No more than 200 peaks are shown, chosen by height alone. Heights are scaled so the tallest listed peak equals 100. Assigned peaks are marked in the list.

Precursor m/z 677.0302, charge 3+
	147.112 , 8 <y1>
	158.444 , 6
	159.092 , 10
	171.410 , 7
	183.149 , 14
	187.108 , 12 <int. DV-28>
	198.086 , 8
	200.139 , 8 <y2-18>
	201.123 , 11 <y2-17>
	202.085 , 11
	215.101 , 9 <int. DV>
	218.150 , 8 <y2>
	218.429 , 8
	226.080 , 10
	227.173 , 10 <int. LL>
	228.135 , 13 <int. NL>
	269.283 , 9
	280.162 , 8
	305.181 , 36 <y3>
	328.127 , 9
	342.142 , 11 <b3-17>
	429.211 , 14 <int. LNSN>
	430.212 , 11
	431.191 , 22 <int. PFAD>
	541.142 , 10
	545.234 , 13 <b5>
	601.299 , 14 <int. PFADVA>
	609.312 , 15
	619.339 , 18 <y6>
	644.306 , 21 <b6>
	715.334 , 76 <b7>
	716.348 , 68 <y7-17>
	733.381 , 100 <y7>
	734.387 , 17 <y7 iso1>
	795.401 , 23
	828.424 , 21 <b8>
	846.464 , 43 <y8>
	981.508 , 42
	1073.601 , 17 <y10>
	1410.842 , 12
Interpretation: NPFADVALQNLLNSNLSAK (prob. 0.99)
Precursor error: +2.3 ppm; Intensity explained: 73%; Bond coverage: 11 of 18; Organism: Mytilus edulis; Observed mass: 2028.069 Da; Order not shown by the fragments: N1-D5, N10-L11, S14-L16

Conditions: The material is from Mytilus edulis. Sample details: material: digestive gland mitochondria; extract: phosphoprotein enrichment; treatment: normoxic control. Protein digestion was performed with trypsin. Instrument: Q Exactive.